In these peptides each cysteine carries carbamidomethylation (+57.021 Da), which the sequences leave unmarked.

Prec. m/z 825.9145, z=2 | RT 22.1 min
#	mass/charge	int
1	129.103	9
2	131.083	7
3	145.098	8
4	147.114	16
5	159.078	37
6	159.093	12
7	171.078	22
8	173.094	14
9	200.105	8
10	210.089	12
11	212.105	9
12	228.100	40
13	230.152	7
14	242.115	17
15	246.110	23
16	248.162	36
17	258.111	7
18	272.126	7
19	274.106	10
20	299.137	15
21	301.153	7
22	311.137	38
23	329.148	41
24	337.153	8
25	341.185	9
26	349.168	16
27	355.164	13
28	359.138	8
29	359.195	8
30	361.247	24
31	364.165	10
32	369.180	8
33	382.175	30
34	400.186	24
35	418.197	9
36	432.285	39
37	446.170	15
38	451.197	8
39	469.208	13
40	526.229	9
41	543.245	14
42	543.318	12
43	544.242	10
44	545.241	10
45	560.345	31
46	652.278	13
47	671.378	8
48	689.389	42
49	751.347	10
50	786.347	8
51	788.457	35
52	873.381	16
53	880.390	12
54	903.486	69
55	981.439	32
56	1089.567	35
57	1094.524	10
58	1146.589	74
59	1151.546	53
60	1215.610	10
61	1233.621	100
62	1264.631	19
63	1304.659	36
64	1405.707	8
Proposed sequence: TGSTASGWDVEQALTK
P(correct): 99%
Formula: C70H111N19O27; Theoretical neutral mass: 1649.7897 Da; Error: +15.0 ppm; Share of listed intensity explained: 65%; Bond coverage: 14 of 15; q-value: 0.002; Specificity: one end was not made by the enzyme; Residues the ladder does not order: T1-G2
Fragment ions:
- y11, 1233.621
- y10, 1146.589
- y8, 903.486
- y6, 689.389
- b4-H2O, 329.148
- b3-H2O, 228.100
- y4, 432.285
- b2, 159.078
- y12, 1304.659
- y2, 248.162
- y7, 788.457
- y9, 1089.567
- y5, 560.345
- b5-H2O, 400.186
- y3, 361.247
- b3, 246.110
- y1, 147.114
- internal SGWD, 446.170
- internal TA, 173.094
- imm. W, 159.093
- y5-NH3, 543.318
- y11-H2O, 1215.610
- b7-H2O, 544.242
- b5, 418.197
- y1-H2O, 129.103
- internal GWD, 359.138
- y6-H2O, 671.378
- internal TA-CO, 145.098
- internal QA, 200.105
- y13, 1405.707
- a2, 131.083
- y2-H2O, 230.152
- internal EQ, 258.111

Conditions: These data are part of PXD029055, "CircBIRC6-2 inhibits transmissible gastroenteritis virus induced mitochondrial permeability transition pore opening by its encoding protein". The origin of the sample is Sus scrofa domesticus. Recorded for this sample: strain: IPEC-J2; material: cells; genotype: overexpression of Flag-BIRC6-236aa; treatment: TGEV infection; dose: 1 MOI; time: 12 h after infection. Cleaved with trypsin. Instrument: Orbitrap Fusion Lumos, HCD.